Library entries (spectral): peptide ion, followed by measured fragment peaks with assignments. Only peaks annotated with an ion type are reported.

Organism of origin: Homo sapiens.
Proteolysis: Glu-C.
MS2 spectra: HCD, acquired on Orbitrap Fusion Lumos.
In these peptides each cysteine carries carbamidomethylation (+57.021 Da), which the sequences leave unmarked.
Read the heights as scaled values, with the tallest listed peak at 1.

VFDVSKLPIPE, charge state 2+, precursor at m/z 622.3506
245.113 1.00 <y2>
219.149 0.25 <a2>
120.081 0.19 <imm F>
362.171 0.17 <b3>
789.450 0.13 <b7>
999.587 0.13 <b9>
997.557 0.09 <y9>
86.097 0.09 <imm L/I>
771.440 0.07 <b7-H2O>
247.144 0.07 <b2>
783.462 0.07 <y7>
886.504 0.06 <b8>
455.251 0.06 <y4>
148.061 0.05 <y1>
461.240 0.04 <b4>
433.245 0.04 <a4>
882.525 0.04 <y8>
971.590 0.04 <a9>
216.135 0.03 <int. SK>
430.230 0.03 <int. DVSK>
452.323 0.03 <int. KLPI>
183.149 0.03 <int. LP-CO>
696.428 0.03 <y6>
676.365 0.03 <b6>
263.103 0.02 <int. FD>
548.272 0.02 <b5>
211.144 0.02 <int. LP>
102.055 0.02 <imm E>
981.572 0.02 <b9-H2O>
868.498 0.02 <b8-H2O>
187.108 0.02 <int. VS>
568.335 0.02 <y5>
428.288 0.02 <int. VSKL>
227.103 0.02 <y2-H2O>
Estimated confidence: very high

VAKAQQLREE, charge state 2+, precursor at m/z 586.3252
873.443 1.00 <y7>
501.273 0.79 <y8^2>
802.406 0.48 <y6>
536.792 0.45 <y9^2>
84.081 0.30 <imm K-NH3>
200.139 0.30 <int. AK>
370.246 0.25 <b4>
1001.539 0.20 <y8>
148.061 0.19 <y1>
674.347 0.19 <y5>
895.542 0.17 <b8>
433.205 0.14 <y3>
492.761 0.11 <y8-NH3^2>
546.288 0.11 <y4>
785.383 0.10 <y6-NH3>
512.794 0.10 <b9^2>
143.118 0.10 <a2>
259.093 0.09 <y2-H2O>
448.277 0.09 <b8^2>
171.113 0.08 <b2>
86.096 0.08 <imm L/I>
1072.578 0.08 <y9>
84.044 0.08 <imm E-H2O>
299.208 0.08 <b3>
527.291 0.07 <int. QLRE>
352.235 0.06 <b4-H2O>
498.303 0.05 <b5>
130.050 0.05 <y1-H2O>
Estimated confidence: very high

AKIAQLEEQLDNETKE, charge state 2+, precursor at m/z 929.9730
1546.720 1.00 <y13>
1234.545 0.84 <y10>
200.139 0.74 <b2>
1347.627 0.72 <y11>
276.156 0.66 <y2>
313.224 0.56 <b3>
1105.501 0.50 <y9>
976.461 0.45 <y8>
512.320 0.43 <b5>
230.150 0.43 <int. TK>
620.288 0.40 <y5>
1239.657 0.35 <b11>
625.404 0.35 <b6>
295.213 0.35 <b3-H2O>
377.204 0.32 <y3>
1659.795 0.32 <y14>
1482.740 0.31 <b13>
313.187 0.31 <int. IAQ>
384.262 0.30 <b4>
735.316 0.29 <y6>
1011.549 0.24 <b9>
1476.696 0.24 <y12+i>
1458.664 0.23 <y12-NH3>
1475.688 0.23 <y12>
1583.794 0.22 <b14>
920.963 0.20 <parent-H2O^2>
848.403 0.19 <y7>
894.449 0.19 <y15^2>
754.448 0.18 <b7>
883.484 0.17 <b8>
847.436 0.14 <b15-H2O^2>
185.128 0.13 <int. IA>
Estimated confidence: very high